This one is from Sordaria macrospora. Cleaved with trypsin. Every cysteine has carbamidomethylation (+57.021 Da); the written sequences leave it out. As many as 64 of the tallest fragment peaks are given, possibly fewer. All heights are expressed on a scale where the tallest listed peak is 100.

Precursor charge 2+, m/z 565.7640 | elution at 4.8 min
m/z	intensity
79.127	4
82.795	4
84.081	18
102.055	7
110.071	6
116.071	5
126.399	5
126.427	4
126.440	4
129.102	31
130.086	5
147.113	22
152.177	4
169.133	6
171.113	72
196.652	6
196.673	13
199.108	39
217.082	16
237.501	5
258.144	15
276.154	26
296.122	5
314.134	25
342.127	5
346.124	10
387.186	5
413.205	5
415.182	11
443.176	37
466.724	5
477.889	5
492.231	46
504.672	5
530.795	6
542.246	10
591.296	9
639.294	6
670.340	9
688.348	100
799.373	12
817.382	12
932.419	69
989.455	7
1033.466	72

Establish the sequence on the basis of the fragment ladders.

Precursor m/z = 565.7640, charge = 2+, neutral mass = 1129.513 Da.

Here is the y series, read from the C-terminus and starting from water plus a proton (19.018):
y1 147.113: +128.095 = K
y2 276.154: +129.041 = E
y4 492.231: +216.077 = possibly D + T, or E + S
y5 591.296: +99.065 = V
y6 688.348: +97.052 = P
y7 817.382: +129.034 = E
y8 932.419: +115.037 = D
y9 1033.466: +101.047 = T
Beyond the last y ion, up to the whole peptide (MH+): 97.05 = P

b series, read from the N-terminus, starting from a proton (1.007):
b2 199.108: +198.101 = possibly P + T
b3 314.134: +115.026 = D
b4 443.176: +129.042 = E
b6 639.294: +196.118 = possibly P + V

What the steps support is PTDEPV{216.077}EK; they leave the rest open.

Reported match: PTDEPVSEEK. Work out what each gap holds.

SE accounts for the 216.077 gap (calc. 216.075).
Total: 1129.514 Da calculated, 1129.513 Da from the precursor.

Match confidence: 0.99
Identified fragments:
y1 147.113
y2 276.154
y4 492.231
y5 591.296
y6 688.348
y7 817.382
y8 932.419
y9 1033.466
b2 199.108
b3 314.134
b4 443.176
b6 639.294
y1-H2O 129.102
y1-NH3 130.086
y2-H2O 258.144
y3-H2O 387.186
y6-H2O 670.340
y7-H2O 799.373
b3-H2O 296.122
a2 171.113
a4 415.182
int. TD 217.082
int. DEP 342.127
int. TDE 346.124
int. EPVS 413.205
int. PVSEE 542.246
imm. K-NH3 84.081
imm. E 102.055